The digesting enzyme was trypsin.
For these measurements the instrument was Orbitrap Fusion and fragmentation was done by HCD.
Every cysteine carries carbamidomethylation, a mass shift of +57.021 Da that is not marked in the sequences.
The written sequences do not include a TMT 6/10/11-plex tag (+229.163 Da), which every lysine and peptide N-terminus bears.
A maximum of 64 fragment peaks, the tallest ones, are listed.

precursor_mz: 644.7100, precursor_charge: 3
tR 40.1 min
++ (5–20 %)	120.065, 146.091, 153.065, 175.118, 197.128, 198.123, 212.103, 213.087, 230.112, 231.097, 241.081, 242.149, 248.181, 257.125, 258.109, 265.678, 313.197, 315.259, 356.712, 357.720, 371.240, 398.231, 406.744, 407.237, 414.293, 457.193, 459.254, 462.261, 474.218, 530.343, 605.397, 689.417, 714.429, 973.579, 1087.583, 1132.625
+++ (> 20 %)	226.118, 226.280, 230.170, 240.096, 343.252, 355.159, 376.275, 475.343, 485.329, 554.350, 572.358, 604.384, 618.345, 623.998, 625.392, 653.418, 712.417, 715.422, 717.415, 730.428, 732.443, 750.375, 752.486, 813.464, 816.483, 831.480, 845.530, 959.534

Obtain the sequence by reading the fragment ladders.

Given a precursor m/z of 644.7100 and a charge of 3+, the neutral mass equals 1931.108 Da.

Starting from water plus a proton (19.018), the y series reads from the C-terminus:
y1 376.275: +357.257 = K(+229.16)
y2 475.343: +99.068 = V
y3 604.384: +129.041 = E
y4 732.443: +128.059 = Q
y5 845.530: +113.087 = L/I
y6 973.579: +128.049 = Q
Remaining mass between the last y ion and MH+: 958.54 = a gap, not read here

Reading from the N-terminal end, the b series starts at a proton (1.007):
b1 343.252: +342.245 = L/I with the terminal +229.16
b2 414.293: +71.041 = A
b3 485.329: +71.036 = A
b4 572.358: +87.029 = S
b6 730.428: +158.070 = a gap that fits A + S, or G + T (order open)
b7 831.480: +101.052 = T
b8 959.534: +128.054 = Q
b9 1087.583: +128.049 = Q

Sequence with mass gaps: LAAS[gap 158.070]TQQLQEVK. Any L could be I.

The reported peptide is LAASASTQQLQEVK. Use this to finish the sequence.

The gap of 158.070 is AS, calculated 158.069.
Whole peptide: calculated 1931.109 Da, measured 1931.108.

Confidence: near certain, 99%
Fragment matches:
| m/z | ion |
|---|---|
| 212.103 | TQ-H2O internal |
| 230.112 | TQ internal |
| 230.170 | cleaved tag |
| 240.096 | QE-H2O internal |
| 242.149 | QL internal |
| 257.125 | QQ internal |
| 258.109 | QE internal |
| 315.259 | a1 |
| 343.252 | b1 |
| 357.720 | y4-H2O++ |
| 376.275 | y1 |
| 414.293 | b2 |
| 475.343 | y2 |
| 485.329 | b3 |
| 554.350 | b4-H2O |
| 572.358 | b4 |
| 604.384 | y3 |
| 625.392 | b5-H2O |
| 712.417 | b6-H2O |
| 714.429 | y4-H2O |
| 715.422 | y4-NH3 |
| 730.428 | b6 |
| 732.443 | y4 |
| 813.464 | b7-H2O |
| 831.480 | b7 |
| 845.530 | y5 |
| 959.534 | b8 |
| 973.579 | y6 |
| 1087.583 | b9 |